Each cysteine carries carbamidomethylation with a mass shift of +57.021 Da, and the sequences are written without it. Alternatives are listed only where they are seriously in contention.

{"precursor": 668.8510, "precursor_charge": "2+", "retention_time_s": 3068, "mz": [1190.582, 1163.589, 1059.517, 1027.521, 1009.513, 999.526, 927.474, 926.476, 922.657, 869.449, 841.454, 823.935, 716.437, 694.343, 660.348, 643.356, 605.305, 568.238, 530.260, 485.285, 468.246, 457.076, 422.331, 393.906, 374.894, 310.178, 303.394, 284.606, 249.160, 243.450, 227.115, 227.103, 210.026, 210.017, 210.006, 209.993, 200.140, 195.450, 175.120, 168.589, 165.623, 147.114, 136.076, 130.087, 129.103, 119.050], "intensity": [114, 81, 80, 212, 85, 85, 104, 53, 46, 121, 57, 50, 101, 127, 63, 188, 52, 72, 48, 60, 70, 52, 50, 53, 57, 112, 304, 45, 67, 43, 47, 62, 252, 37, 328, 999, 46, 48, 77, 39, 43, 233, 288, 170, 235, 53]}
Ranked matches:
* SRLQSAPEGTYK: 99%
Modifications: none
Chemical formula: C57H93N17O20
Calculated monoisotopic mass: 1335.6783 Da
Cleavages seen: 6 of 11
Neutral mass: 1335.687 Da
Residues whose order the peaks leave open: S1-Q4, S5-A6, P7-E8
Marked peaks: y1 = 147.114, y2 = 310.178, y4 = 468.246, y6 = 694.343, b4 = 485.285, b6 = 643.356, b8 = 869.449, b9 = 926.476, b10 = 1027.521, b11 = 1190.582, y1-H2O = 129.103, y1-NH3 = 130.087, b2-NH3 = 227.115, b10-H2O = 1009.513, a8 = 841.454, a10 = 999.526, imm(Y) = 136.076

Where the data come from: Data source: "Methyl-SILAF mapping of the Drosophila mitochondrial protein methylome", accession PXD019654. The biological material was derived from Drosophila melanogaster. Peptides were produced with trypsin as the protease. Which fragmentation method? HCD.